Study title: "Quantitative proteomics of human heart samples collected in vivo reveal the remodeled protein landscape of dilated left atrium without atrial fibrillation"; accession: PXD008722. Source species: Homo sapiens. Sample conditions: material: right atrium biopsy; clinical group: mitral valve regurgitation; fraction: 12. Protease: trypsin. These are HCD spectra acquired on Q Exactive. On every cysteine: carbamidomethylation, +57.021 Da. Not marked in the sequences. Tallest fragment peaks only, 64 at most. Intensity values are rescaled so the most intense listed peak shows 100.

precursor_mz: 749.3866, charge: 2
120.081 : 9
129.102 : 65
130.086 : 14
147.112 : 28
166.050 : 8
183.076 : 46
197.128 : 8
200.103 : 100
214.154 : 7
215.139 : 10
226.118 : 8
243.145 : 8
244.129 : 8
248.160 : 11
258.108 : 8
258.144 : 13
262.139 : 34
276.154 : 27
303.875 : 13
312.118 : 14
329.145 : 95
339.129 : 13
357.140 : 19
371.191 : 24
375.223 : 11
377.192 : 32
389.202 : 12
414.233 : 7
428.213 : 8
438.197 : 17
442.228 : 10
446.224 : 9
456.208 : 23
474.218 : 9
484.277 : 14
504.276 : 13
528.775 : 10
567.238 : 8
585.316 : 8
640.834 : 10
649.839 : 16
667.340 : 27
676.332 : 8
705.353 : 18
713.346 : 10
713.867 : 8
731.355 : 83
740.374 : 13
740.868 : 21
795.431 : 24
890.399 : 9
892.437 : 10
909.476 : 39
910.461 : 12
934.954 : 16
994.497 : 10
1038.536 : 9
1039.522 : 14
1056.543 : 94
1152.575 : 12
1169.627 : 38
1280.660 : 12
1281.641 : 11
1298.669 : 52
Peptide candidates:
1. AQEIFNKYNKDK, 0.99
PTMs: none
Formula: C67H104N18O21
Monoisotopic mass: 1496.7623 Da
Backbone bonds with an ion: 10 of 11
From protein: Voltage-dependent calcium channel subunit alpha-2/delta-1 (CACNA2D1, P54289)
Protein positions: 369-380
Organism: Homo sapiens
Measured neutral mass: 1496.759 Da
Ions assigned:
120.081 : 9 [imm. F]
129.102 : 65 [y1-H2O]
130.086 : 14 [y1-NH3]
147.112 : 28 [y1]
166.050 : 8 [?]
183.076 : 46 [b2-NH3]
197.128 : 8 [?]
200.103 : 100 [b2]
214.154 : 7 [?]
215.139 : 10 [?]
226.118 : 8 [?]
243.145 : 8 [NK internal]
244.129 : 8 [y2-H2O]
248.160 : 11 [?]
258.108 : 8 [QE internal]
258.144 : 13 [?]
262.139 : 34 [y2]
276.154 : 27 [?]
303.875 : 13 [?]
312.118 : 14 [b3-NH3]
329.145 : 95 [b3]
339.129 : 13 [?]
357.140 : 19 [?]
371.191 : 24 [QEI internal]
375.223 : 11 [?]
377.192 : 32 [?]
389.202 : 12 [?]
414.233 : 7 [a4]
428.213 : 8 [?]
438.197 : 17 [?]
442.228 : 10 [b4]
446.224 : 9 [?]
456.208 : 23 [?]
474.218 : 9 [?]
484.277 : 14 [?]
504.276 : 13 [y4]
528.775 : 10 [y8(2+)]
567.238 : 8 [?]
585.316 : 8 [y9(2+)]
640.834 : 10 [y10-H2O(2+)]
649.839 : 16 [y10(2+)]
667.340 : 27 [y5]
676.332 : 8 [b11(2+)]
705.353 : 18 [y11-NH3(2+)]
713.346 : 10 [?]
713.867 : 8 [y11(2+)]
731.355 : 83 [?]
740.374 : 13 [p-H2O(2+)]
740.868 : 21 [p-NH3(2+)]
795.431 : 24 [y6]
890.399 : 9 [?]
892.437 : 10 [?]
909.476 : 39 [y7]
910.461 : 12 [?]
934.954 : 16 [?]
994.497 : 10 [b8]
1038.536 : 9 [y8-H2O]
1039.522 : 14 [y8-NH3]
1056.543 : 94 [y8]
1152.575 : 12 [?]
1169.627 : 38 [y9]
1280.660 : 12 [y10-H2O]
1281.641 : 11 [y10-NH3]
1298.669 : 52 [y10]